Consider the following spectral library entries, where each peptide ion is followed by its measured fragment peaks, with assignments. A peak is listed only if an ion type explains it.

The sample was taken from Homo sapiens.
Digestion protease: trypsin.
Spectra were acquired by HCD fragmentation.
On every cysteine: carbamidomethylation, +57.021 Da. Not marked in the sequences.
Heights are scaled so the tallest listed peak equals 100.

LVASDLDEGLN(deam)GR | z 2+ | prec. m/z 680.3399
171.112 4 internal VA
175.119 6 y1
185.165 100 a2
213.160 81 b2
232.141 53 y2
274.101 4 internal ASD
284.197 13 b3
347.168 15 y3
517.271 17 y5
646.316 26 y6
761.350 21 y7
874.419 15 y8
989.451 14 y9
1076.479 25 y10
1147.520 70 y11
Chance of being right: 0.99

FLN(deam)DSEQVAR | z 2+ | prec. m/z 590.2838
120.081 52 imm. F
175.119 10 y1
185.055 7 internal DS-H2O
201.123 3 internal LN(deam)-CO
203.066 2 internal DS
217.081 1 internal SE
228.134 2 internal QV
229.118 2 internal LN(deam)
231.061 5 internal N(deam)D
233.164 51 a2
246.156 3 y2
261.159 7 b2
344.144 2 internal LN(deam)D
345.224 2 y3
473.283 7 y4
516.751 3 y9++
602.324 3 y5
671.345 2 y6-H2O
689.357 32 y6
804.382 13 y7
901.400 4 y8-H2O
902.387 8 y8-NH3
919.409 100 y8
1032.493 9 y9
Chance of being right: 0.99